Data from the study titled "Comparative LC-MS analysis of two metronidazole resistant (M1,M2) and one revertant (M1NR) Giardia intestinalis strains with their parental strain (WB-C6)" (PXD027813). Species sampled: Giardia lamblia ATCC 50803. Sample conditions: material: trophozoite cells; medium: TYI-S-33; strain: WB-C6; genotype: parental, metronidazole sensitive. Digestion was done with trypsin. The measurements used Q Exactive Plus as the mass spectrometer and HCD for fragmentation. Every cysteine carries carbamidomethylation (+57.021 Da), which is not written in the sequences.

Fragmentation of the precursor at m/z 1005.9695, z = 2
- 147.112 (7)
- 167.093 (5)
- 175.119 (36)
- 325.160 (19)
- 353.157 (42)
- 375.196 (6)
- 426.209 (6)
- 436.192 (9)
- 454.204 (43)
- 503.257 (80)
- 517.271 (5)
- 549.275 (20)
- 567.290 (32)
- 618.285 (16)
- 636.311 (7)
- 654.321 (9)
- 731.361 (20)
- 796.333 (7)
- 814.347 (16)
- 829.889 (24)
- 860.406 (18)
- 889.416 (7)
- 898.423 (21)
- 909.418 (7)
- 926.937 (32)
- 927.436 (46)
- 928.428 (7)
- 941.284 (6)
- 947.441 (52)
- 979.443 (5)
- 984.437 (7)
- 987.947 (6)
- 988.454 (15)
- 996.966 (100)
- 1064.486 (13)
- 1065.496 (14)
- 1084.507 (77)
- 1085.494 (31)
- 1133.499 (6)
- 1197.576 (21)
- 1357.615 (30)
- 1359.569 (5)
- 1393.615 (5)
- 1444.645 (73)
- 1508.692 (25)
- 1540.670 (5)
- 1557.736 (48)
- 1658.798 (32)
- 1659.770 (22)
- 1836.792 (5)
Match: SAGHTLSCIHSELDQAER, 50%; SAGHTISCIHSELDQAER, 50%
Leucine and isoleucine cannot be told apart here.
Interpreted peaks for the first candidate: 996.966 (precursor-18^2) | 503.257 (y4) | 1084.507 (y9) | 1444.645 (y12) | 947.441 (y8) | 1557.736 (y13) | 927.436 (b9) | 454.204 (b5) | 353.157 (b4) | 175.119 (y1) | 1658.798 (y14) | 567.290 (b6) | 926.937 (y16^2) | 1357.615 (y11) | 1508.692 (b14) | 829.889 (y14^2) | 1197.576 (y10) | 898.423 (y15^2) | 549.275 (b6-18) | 731.361 (y6) | 325.160 (a4) | 860.406 (y7) | 814.347 (b8) | 618.285 (y5) | 1065.496 (b10+i) | 1064.486 (b10) | 654.321 (b7) | 436.192 (b5-18) | 796.333 (b8-18) | 636.311 (b7-18) | 889.416 (y15-18^2) | 909.418 (b9-18) | 375.196 (y3) | 1133.499 (b11-18) | 426.209 (a5) | 1836.792 (b17)